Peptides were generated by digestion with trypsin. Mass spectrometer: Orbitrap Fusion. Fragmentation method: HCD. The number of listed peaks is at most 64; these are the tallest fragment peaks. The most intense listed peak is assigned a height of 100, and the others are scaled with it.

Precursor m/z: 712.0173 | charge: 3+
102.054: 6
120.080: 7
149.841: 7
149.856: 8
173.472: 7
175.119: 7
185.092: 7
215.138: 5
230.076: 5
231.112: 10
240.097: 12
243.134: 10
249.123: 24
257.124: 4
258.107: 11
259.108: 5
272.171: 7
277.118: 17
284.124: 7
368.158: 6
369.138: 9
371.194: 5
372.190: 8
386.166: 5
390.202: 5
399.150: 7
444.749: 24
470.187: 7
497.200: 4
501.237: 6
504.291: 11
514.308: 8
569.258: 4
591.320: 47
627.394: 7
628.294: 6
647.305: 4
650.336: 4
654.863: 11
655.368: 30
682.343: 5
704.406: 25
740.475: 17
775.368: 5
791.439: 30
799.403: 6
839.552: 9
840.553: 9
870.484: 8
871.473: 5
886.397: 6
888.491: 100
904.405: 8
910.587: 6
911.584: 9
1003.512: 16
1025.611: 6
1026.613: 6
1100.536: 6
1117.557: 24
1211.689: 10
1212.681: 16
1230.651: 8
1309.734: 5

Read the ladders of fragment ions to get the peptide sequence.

Precursor: m/z 712.0173; charge: 3+; neutral mass: 2133.030 Da.

y fragments, read from the C-terminus, starting with one water and one proton (19.018):
y1 175.119: +156.101 = R
y ion 504.291: +329.172 = an unread stretch
y ion 591.320: +87.029 = S
y ion 704.406: +113.086 = L/I
y ion 791.439: +87.033 = S
y ion 888.491: +97.052 = P
y ion 1003.512: +115.021 = D
y ion 1117.557: +114.045 = N
y ion 1230.651: +113.094 = L/I
Remaining mass between the last y ion and MH+: 903.39 = an unread stretch

Start at 1.007 (a proton) and follow the b series from the N-terminus:
b2 277.118: +276.111 = possibly E + F
b3 390.202: +113.084 = L/I
b5 647.305: +257.103 = possibly A + W, or C(+57.02) + P, or E + Q
b6 775.368: +128.063 = Q
b7 904.405: +129.037 = E

From these steps alone: (276.111 Da)L(257.103 Da)QELNDPSLS(329.172 Da)R. Each L may be isoleucine.

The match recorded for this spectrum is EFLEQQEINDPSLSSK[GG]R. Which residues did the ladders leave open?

The gap of 276.111 is EF, calculated 276.111.
The gap of 257.103 is EQ, calculated 257.101.
The gap of 329.172 is SK[GG], calculated 329.170.
Calculated mass 2133.034 Da; observed 2133.030 Da.

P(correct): 0.99
Explained peaks: 102.054 is a1; 120.080 is immonium F; 175.119 is y1; 185.092 is internal PS; 215.138 is internal LE-CO; 230.076 is internal ND; 240.097 is internal EQ-H2O; 243.134 is internal LE; 249.123 is a2; 257.124 is internal QQ; 258.107 is internal EQ; 259.108 is b2-H2O; 277.118 is b2; 368.158 is internal EQQ-H2O; 371.194 is internal LEQ; 372.190 is b3-H2O; 386.166 is internal EQQ; 390.202 is b3; 444.749 is y7++; 501.237 is b4-H2O; 504.291 is y3; 591.320 is y4; 647.305 is b5; 704.406 is y5; 775.368 is b6; 791.439 is y6; 799.403 is y13-H2O++; 870.484 is y7-H2O; 871.473 is y7-NH3; 886.397 is b7-H2O; 888.491 is y7; 904.405 is b7; 1003.512 is y8; 1100.536 is y9-NH3; 1117.557 is y9; 1230.651 is y10